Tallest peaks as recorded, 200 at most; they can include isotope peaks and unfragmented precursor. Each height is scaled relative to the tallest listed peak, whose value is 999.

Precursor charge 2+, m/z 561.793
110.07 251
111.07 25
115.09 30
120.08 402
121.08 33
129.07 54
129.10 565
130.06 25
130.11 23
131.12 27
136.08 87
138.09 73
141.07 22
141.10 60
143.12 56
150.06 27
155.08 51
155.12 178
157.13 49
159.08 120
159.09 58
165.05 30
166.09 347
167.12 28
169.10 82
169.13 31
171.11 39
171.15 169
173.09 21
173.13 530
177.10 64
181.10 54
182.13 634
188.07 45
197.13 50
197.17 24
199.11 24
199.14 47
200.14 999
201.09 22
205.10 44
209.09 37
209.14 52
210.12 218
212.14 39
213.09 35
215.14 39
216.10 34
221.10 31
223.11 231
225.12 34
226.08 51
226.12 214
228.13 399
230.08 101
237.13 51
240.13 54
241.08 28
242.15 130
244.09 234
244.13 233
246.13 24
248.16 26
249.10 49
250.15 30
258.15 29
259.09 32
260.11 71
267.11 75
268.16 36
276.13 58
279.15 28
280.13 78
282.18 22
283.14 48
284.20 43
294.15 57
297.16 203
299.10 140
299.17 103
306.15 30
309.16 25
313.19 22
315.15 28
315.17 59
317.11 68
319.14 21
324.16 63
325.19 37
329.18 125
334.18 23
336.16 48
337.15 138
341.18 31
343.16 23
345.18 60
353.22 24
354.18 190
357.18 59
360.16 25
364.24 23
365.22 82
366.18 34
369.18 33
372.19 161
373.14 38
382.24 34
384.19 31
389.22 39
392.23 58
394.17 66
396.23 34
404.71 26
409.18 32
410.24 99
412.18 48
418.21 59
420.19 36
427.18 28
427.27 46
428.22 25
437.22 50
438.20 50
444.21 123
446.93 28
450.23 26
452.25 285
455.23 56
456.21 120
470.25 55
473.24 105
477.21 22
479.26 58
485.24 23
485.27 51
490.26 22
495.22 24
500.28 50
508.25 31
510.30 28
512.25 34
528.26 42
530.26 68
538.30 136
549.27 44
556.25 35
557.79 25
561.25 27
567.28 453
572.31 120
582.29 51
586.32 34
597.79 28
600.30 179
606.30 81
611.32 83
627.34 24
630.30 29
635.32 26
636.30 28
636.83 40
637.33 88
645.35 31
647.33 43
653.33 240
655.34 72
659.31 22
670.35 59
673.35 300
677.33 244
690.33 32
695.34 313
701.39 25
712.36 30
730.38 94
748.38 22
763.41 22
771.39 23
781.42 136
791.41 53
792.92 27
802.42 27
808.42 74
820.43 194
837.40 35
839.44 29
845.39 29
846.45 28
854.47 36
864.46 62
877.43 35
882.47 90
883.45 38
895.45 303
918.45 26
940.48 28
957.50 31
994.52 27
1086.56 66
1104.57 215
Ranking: {"QVSLQDKTGF": "very strong"}
Backbone bonds with an ion: 9 of 9
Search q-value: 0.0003
Residues the ladder does not order: none
Peaks accounted for: imm. F = 120.08, imm. F isotope = 121.08, y1 = 166.09, a2 = 200.14, y2-H2O = 205.10, b2-H2O = 210.12, y2 = 223.11, b2 = 228.13, b3-H2O = 297.16, y3-H2O = 306.15, b3 = 315.17, y3 = 324.16, SLQ internal = 329.18, DKT internal = 345.18, LQD internal = 357.18, QDK internal = 372.19, y7^2+ = 404.71, b4-H2O = 410.24, SLQD internal = 444.21, y4 = 452.25, b9-H2O^2+ = 470.25, QDKT internal = 473.24, b9^2+ = 479.26, LQDK internal = 485.27, b5-H2O = 538.30, y5-H2O = 549.27, y5 = 567.28, b6-H2O = 653.33, y6-H2O = 677.33, y6 = 695.34, b7-H2O = 781.42, y7 = 808.42, b8-H2O = 882.47, b8-NH3 = 883.45, y8 = 895.45, b9-NH3 = 940.48, b9 = 957.50, y9 = 994.52

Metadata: Sampled organism(s): Caenorhabditis elegans. Recorded for this sample: strain: syp-4::ha(ie29); gfp::cosa-1(meIs8); genotype: HA-tagged SYP-4, GFP-tagged COSA-1; material: meiotic nuclei from germline; time: young adult (48 hours after L1); medium: peptone-enriched nematode growth medium with E. coli OP50; treatment: bait: anti-HA antibody (SYP-4::HA); extract: anti-HA immunoprecipitation, in-gel digestion. Proteins were proteolysed with chymotrypsin.